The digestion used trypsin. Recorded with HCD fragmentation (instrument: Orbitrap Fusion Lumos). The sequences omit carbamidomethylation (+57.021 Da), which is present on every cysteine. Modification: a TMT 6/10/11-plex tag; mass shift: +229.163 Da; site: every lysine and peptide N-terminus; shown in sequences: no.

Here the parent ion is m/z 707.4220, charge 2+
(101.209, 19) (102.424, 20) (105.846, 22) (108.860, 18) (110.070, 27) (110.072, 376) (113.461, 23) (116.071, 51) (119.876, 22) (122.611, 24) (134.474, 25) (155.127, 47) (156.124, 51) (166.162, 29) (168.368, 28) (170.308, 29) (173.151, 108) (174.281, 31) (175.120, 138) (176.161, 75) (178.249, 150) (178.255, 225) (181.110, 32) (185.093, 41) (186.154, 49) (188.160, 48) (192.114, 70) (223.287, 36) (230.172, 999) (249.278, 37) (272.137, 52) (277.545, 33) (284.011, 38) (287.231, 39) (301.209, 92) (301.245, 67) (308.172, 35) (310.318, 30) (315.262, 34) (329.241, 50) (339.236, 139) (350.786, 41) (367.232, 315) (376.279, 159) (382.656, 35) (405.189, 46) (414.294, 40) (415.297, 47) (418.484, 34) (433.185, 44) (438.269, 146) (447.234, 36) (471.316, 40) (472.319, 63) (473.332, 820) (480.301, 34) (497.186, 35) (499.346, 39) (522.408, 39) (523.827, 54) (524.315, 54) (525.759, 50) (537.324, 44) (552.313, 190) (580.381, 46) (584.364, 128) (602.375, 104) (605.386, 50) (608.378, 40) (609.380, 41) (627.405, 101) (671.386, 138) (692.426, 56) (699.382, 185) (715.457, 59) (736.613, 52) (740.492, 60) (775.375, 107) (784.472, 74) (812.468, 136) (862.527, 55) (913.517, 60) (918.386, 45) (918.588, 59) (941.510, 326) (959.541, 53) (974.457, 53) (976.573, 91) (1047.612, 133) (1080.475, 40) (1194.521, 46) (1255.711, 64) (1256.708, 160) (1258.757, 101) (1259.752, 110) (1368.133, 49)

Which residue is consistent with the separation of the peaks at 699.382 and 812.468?
Observed 113.086, residue mass 113.084, matched to leucine or isoleucine (L/I).

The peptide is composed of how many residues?
The peptide has 8 residues.

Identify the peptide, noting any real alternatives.
HANFLEPK
Estimated confidence: 99%
Close rivals: -

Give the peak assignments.
mz,ion
110.07,immonium H
230.17,cleaved tag
339.24,a1
367.23,b1
376.28,y1
438.27,b2
473.33,y2
524.32,y7(2+)
552.31,b3
584.36,y3-H2O
602.38,y3
671.39,a4
699.38,b4
715.46,y4
784.47,a5
812.47,b5
862.53,y5
913.52,a6
941.51,b6
959.54,y6-NH3
976.57,y6
1047.61,y7

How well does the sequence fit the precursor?
Calc. m/z 707.4164, error +8.0 ppm.

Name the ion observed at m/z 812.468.
m/z 812.468 is assigned as b5, that is, the first 5 residues (HANFL), charge 1+.

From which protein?
Gamma-glutamyltransferase (Dhaf_3867, B8FS95), residues 404 to 411.

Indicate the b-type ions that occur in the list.
b1, b2, b3, b4, b5 and b6.